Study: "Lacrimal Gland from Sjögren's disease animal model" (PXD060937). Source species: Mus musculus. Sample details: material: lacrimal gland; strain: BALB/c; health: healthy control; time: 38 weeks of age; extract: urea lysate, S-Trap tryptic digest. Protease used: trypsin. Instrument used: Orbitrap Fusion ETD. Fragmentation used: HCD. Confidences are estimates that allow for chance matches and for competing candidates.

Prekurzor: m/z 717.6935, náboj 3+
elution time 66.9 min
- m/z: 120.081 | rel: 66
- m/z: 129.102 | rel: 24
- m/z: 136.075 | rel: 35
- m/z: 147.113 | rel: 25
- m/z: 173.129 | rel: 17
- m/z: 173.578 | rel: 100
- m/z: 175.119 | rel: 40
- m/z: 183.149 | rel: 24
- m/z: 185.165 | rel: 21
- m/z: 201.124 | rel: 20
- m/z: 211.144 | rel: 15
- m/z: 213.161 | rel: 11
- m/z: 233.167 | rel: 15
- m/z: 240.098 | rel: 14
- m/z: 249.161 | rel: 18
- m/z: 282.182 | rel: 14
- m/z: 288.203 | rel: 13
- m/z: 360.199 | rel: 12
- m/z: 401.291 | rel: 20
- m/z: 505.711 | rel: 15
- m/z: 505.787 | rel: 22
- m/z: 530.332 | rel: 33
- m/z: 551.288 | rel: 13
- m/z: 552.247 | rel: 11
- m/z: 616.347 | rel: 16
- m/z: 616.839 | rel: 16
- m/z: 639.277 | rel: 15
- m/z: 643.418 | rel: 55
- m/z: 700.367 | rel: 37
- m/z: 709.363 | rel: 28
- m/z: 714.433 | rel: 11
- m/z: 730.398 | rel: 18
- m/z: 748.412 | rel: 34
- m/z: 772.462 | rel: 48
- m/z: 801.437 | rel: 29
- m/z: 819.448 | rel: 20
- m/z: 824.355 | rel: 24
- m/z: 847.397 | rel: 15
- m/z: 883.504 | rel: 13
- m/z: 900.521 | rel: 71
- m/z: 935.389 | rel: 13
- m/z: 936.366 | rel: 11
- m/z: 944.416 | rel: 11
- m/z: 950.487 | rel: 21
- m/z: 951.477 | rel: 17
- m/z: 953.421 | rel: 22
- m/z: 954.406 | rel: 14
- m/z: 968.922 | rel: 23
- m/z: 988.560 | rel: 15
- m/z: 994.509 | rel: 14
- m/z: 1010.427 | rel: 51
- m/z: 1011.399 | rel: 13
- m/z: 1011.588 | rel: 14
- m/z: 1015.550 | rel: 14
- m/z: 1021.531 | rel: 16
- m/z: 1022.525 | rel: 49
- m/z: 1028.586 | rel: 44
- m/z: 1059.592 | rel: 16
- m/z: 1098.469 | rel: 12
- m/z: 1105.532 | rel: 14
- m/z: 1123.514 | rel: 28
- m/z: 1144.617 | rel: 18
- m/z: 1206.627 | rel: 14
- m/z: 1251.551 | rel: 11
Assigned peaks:
* 175.119 = y1 +R
* 288.203 = y2 +L
* 401.291 = y3 +L
* 530.332 = y4 +E
* 643.418 = y5 +L
* 772.462 = y6 +E
* 900.521 = y7 +Q
* 1028.586 = y8 +Q
* 552.247 = b5
* 639.277 = b6 +S
* 824.355 = b8 +GQ
* 953.421 = b9 +E
* 1010.427 = b10 +G
* 505.711 = b10++
* 1123.514 = b11 +L
* 1251.551 = b12 +Q
* 883.504 = y7-NH3
* 505.787 = y8-H2O++
* 935.389 = b9-H2O
* 936.366 = b9-NH3
Leading candidate: LGHDESGQEGLQQELELLR - 99%
Mods: none
Monoisotopic mass: 2150.0604 Da
Intensity explained: 37%
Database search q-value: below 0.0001
From protein: Golgb1 protein (Golgb1, B2RWW2)
Location: 961-979
Protein's organism: Mus musculus
Observed mass: 2150.059 Da
Residues the ladder does not order: L1-E5, G7-Q8